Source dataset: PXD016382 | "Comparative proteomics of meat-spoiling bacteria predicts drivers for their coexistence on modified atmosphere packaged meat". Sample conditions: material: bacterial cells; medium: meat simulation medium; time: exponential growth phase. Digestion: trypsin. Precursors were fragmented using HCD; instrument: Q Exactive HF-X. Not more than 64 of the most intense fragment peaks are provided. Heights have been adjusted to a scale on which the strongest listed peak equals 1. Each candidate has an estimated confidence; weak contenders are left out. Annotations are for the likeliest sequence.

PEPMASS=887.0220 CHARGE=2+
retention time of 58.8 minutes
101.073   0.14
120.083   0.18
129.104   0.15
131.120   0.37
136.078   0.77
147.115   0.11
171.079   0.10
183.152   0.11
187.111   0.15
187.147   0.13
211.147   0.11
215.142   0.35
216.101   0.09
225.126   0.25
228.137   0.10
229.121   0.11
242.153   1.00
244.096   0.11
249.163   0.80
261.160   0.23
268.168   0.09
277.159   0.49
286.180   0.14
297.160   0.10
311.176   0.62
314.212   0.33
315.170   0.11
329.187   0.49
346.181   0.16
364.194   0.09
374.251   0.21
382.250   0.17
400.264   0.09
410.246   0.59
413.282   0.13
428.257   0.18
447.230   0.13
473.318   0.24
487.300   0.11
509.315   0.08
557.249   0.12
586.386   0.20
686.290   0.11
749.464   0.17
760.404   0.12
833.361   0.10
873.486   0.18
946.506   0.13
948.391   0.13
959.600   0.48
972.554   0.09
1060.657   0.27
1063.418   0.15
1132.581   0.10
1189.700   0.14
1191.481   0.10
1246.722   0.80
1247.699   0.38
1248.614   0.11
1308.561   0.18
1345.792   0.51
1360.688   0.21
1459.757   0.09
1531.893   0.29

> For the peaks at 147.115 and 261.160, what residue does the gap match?
Subtraction gives 114.045, which matches the residue mass of asparagine (N) (114.043).

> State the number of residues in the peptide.
Residues: 16.

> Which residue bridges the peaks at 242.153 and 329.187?
The residue matching the gap of 87.034 is serine (S), residue mass 87.032.

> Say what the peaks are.
* 147.115 = y1
* 261.160 = y2
* 473.318 = y4
* 749.464 = y6
* 959.600 = y8
* 1060.657 = y9
* 1189.700 = y10
* 1246.722 = y11
* 1345.792 = y12
* 1531.893 = y14
* 242.153 = b2
* 329.187 = b3
* 428.257 = b4
* 129.104 = y1-H2O
* 225.126 = b2-NH3
* 311.176 = b3-H2O
* 410.246 = b4-H2O
* 509.315 = b5-H2O
* 400.264 = a4
* 183.152 = internal PI-CO
* 187.111 = internal SV
* 211.147 = internal PI
* 216.101 = internal QS
* 228.137 = internal IN
* 249.163 = internal IY-CO
* 268.168 = internal SVV-H2O
* 277.159 = internal IY
* 286.180 = internal SVV
* 297.160 = internal QSV-H2O
* 315.170 = internal QSV
* 487.300 = internal PIYL
* 101.073 = immonium Q
* 136.078 = immonium Y

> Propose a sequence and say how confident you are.
LQSVVGETPIYLVINK - 0.99

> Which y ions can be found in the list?
y1, y2, y4, y6, y8, y9, y10, y11, y12 and y14.

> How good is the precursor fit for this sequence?
Computed m/z 887.0115, giving +11.9 ppm error.

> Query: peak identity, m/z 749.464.
m/z 749.464 is labelled y6, which refers to the last 6 residues (YLVINK), charge 1+.